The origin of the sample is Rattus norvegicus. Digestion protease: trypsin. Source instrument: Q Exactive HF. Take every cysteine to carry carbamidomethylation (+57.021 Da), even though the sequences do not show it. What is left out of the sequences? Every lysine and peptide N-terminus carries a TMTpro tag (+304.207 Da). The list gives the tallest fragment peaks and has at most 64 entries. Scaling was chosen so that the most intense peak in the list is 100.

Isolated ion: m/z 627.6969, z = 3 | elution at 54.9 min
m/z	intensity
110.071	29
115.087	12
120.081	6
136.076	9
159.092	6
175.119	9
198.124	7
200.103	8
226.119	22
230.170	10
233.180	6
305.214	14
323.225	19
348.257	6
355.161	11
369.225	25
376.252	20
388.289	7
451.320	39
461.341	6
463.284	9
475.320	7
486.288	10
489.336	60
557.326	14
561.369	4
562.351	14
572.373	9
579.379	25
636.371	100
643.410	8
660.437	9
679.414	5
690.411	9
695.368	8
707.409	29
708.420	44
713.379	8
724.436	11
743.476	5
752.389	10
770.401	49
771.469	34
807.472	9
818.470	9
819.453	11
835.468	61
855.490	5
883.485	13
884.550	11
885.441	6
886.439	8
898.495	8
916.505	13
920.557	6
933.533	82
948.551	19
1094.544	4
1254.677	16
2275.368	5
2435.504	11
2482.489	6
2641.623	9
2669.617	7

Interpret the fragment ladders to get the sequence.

Precursor at m/z 627.6969 and 3+, hence neutral mass 1880.069 Da.

Beginning at water plus a proton (19.018), read the y ions from the C-terminus:
y1 451.320: +432.302 = K(+304.21)
y2 579.379: +128.059 = Q
y3 708.420: +129.041 = E
y5 933.533: +225.113 = a gap consistent with P + Q
Remaining mass between the last y ion and MH+: 947.54 = a gap (residues unknown)

The b ladder begins at 1.007 (a proton) and is read from the N-terminus:
b1 376.252: +375.245 = A with the terminal +304.21
b2 489.336: +113.084 = L/I
b3 636.371: +147.035 = M(+15.99)
b4 707.409: +71.038 = A
b5 835.468: +128.059 = Q
b6 948.551: +113.083 = L/I

These steps get as far as ALM(ox)AQL[gap 225.113]EQK, leaving the gaps open. L = Leu or Ile.

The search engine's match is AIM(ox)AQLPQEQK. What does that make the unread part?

PQ accounts for the 225.113 gap (calc. 225.111).
Its calculated mass is 1880.069 Da, and the precursor gives 1880.069.

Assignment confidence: confident, 99%
Fragment matches: 198.124 is internal PQ-CO, 200.103 is internal AQ, 226.119 is internal PQ, 305.214 is whole tag, 348.257 is a(1), 355.161 is internal PQE, 376.252 is b(1), 451.320 is y(1), 461.341 is a(2), 489.336 is b(2), 561.369 is y(2)-H2O, 562.351 is y(2)-NH3, 572.373 is b(3)-CH4SO, 579.379 is y(2), 636.371 is b(3), 643.410 is b(4)-CH4SO, 679.414 is a(4), 690.411 is y(3)-H2O, 707.409 is b(4), 708.420 is y(3), 771.469 is b(5)-CH4SO, 807.472 is a(5), 818.470 is y(4)-H2O, 819.453 is y(4)-NH3, 835.468 is b(5), 884.550 is b(6)-CH4SO, 916.505 is y(5)-NH3, 920.557 is a(6), 933.533 is y(5), 948.551 is b(6)